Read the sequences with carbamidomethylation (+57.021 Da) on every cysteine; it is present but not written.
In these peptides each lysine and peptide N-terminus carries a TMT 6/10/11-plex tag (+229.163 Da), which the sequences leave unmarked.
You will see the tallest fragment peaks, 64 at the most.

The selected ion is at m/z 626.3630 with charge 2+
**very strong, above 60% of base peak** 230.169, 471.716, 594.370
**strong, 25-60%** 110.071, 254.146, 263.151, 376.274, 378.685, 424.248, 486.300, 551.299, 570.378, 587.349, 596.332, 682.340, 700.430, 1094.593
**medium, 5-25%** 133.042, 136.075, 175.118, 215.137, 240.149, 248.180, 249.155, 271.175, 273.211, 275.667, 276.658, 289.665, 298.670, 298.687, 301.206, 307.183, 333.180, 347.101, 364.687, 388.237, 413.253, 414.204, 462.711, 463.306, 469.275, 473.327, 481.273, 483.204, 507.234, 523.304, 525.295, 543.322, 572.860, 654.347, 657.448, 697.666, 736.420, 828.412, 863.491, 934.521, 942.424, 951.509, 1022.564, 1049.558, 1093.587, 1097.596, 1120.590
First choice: ASYMPPK (prob. 98%)
Modified residues: only the fixed ones
Chemical formula: C52[13C]8H96N10[15N]2O14S
Theoretical neutral mass: 1250.7099 Da
Mass error: +1.3 ppm
Matched intensity: 28%
Backbone bonds with an ion: 6 of 6
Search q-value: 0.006
Source protein: L-fuconate dehydratase (ENOSF1, A0ABI7WES6)
Protein's organism: Felis catus
Neutral mass: 1250.711 Da
Fragment annotation: imm. Y 136.075 | intact tag 230.169 | a1 273.211 | b1 301.206 | y1 376.274 | b2 388.237 | y2 473.327 | a3 523.304 | b3 551.299 | y3 570.378 | a4 654.347 | b4 682.340 | y6 951.509

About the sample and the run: Sample source (organism): Felis catus. Conditions of this sample: material: kidney cortex. The protease used was trypsin. Instrument for these spectra: Orbitrap Fusion Lumos.